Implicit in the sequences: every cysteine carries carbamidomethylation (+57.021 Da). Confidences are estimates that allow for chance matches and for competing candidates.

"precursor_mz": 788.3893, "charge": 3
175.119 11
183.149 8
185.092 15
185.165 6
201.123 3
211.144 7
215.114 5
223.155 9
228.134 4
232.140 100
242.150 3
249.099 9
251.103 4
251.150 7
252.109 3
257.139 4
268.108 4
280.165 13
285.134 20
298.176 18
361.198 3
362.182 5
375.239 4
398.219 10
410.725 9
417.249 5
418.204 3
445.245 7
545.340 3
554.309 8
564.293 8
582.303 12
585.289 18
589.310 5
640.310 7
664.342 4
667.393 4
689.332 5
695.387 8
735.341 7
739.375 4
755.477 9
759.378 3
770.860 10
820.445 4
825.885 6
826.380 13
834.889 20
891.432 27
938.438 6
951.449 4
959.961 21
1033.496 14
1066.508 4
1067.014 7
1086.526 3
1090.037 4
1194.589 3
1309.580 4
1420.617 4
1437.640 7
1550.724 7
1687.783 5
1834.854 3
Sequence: SPIFHIQAGQDFSDRFVADGR
Confidence in the match: high, 99%
Could also be: -
Modifications: none
Elemental formula: C105H155N31O32
Mass error: +0.3 ppm
Protein match: Peptidoglycan-binding protein CsiV (VSAL_II0697, B6ERW7)
Protein positions: 108-128
Order not shown by the fragments: G9-D11, F12-D14, F16-V17, A18-D19
Annotation:
175.119 11 = y1
183.149 8 = int PI-CO
185.092 15 = b2
185.165 6 = ?
201.123 3 = ?
211.144 7 = int PI
215.114 5 = y2-NH3
223.155 9 = int HI-CO
228.134 4 = ?
232.140 100 = y2
242.150 3 = int IQ
249.099 9 = ?
251.103 4 = ?
251.150 7 = int HI
252.109 3 = ?
257.139 4 = int FH-CO
268.108 4 = ?
280.165 13 = b3-H2O
285.134 20 = int FH
298.176 18 = b3
361.198 3 = ?
362.182 5 = ?
375.239 4 = ?
398.219 10 = int IFH
410.725 9 = y7²⁺
417.249 5 = a4
418.204 3 = y4
445.245 7 = b4
545.340 3 = ?
554.309 8 = a5
564.293 8 = b5-H2O
582.303 12 = b5
585.289 18 = y10²⁺
589.310 5 = ?
640.310 7 = ?
664.342 4 = y6
667.393 4 = a6
689.332 5 = y18³⁺
695.387 8 = b6
735.341 7 = y13²⁺
739.375 4 = ?
755.477 9 = ?
759.378 3 = y20³⁺
770.860 10 = y14²⁺
820.445 4 = y7
825.885 6 = y15-H2O²⁺
826.380 13 = y15-NH3²⁺
834.889 20 = y15²⁺
891.432 27 = y16²⁺
938.438 6 = ?
951.449 4 = y17-NH3²⁺
959.961 21 = y17²⁺
1033.496 14 = y18²⁺
1066.508 4 = b19²⁺
1067.014 7 = b19²⁺ iso1
1086.526 3 = ?
1090.037 4 = y19²⁺
1194.589 3 = b11
1309.580 4 = ?
1420.617 4 = ?
1437.640 7 = ?
1550.724 7 = ?
1687.783 5 = ?
1834.854 3 = ?

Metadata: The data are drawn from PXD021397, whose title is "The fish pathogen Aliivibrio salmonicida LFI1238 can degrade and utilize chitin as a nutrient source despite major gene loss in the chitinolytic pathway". The sample was sourced from Aliivibrio salmonicida LFI1238. The sample: strain: LFI1238; medium: minimal medium with 1% beta-chitin as sole carbon source; time: mid-exponential phase. The digest was prepared with trypsin. How were the spectra acquired? On Q Exactive, using HCD.